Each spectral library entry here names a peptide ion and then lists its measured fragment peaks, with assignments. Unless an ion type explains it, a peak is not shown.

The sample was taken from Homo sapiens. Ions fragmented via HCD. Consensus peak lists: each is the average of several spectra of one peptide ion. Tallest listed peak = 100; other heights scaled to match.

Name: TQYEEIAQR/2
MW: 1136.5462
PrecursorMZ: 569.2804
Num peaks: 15
136.08 49 Imm-Y
175.12 57 y1
200.10 26 internal AQ
212.10 51 b2-H2O
265.12 8 internal YE-CO
286.15 6 y2-NH3
293.11 8 internal YE
303.18 7 y2
357.19 7 y3-NH3
374.21 42 y3
487.30 46 y4
616.34 62 y5
727.37 8 y6-H2O
745.38 72 y6
908.45 100 y7
How sure: 98%

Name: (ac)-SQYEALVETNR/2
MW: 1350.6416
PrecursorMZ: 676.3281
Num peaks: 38
101.07 4 Imm-Q
102.05 12 a1
136.08 16 Imm-Y
158.09 3 y1-NH3
175.12 22 y1
201.09 4 internal EA
216.10 5 internal TN
230.11 10 a2
240.10 87 b2-H2O
241.08 4 b2-NH3
258.11 73 b2
265.12 5 internal YE-CO
272.14 4 y2-NH3
275.10 3 internal YE-H2O
289.16 6 y2
293.11 14 internal YE
314.17 3 internal EAL
364.15 18 internal YEA
373.18 3 y3-NH3
390.21 25 y3
403.16 15 b3-H2O
404.14 5 b3-NH3
421.17 11 b3
501.24 3 y4-H2O
519.25 54 y4
532.20 10 b4-H2O
550.22 7 b4
602.80 3 y10-H2O^2
603.24 10 b5-H2O
603.30 3 y10-H2O^2 iso1
618.32 74 y5
621.25 10 b5
731.41 67 y6
802.44 92 y7
913.47 7 y8-H2O
931.49 80 y8
1077.53 3 y9-NH3
1094.55 100 y9
How sure: 99%